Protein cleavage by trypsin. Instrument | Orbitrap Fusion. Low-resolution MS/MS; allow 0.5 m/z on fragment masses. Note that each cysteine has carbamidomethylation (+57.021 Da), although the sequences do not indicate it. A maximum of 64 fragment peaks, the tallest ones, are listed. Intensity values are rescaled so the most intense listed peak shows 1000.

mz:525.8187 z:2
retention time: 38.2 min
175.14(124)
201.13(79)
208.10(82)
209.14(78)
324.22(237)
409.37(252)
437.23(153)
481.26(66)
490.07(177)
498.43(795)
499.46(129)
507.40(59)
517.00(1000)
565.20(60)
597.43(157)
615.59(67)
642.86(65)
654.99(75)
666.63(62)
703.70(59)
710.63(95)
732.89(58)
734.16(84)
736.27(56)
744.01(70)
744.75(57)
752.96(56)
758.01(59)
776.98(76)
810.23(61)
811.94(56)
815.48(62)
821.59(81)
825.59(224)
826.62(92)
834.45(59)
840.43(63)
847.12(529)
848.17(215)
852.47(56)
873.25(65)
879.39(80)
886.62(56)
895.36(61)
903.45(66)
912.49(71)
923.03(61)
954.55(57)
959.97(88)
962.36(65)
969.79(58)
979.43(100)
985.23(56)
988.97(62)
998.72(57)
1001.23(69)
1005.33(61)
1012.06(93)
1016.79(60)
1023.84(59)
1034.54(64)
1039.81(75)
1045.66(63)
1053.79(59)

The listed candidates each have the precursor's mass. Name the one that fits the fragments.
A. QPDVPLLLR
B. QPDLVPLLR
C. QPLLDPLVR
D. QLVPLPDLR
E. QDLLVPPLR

Candidate B, QPDLVPLLR.

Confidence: near certain
Assignments:
175.14 y1
208.10 b2-18
324.22 b3-17
437.23 b4-17
498.43 y4
499.46 y4+i
517.00 prec-18^2
597.43 y5
710.63 y6
825.59 y7
826.62 y7+i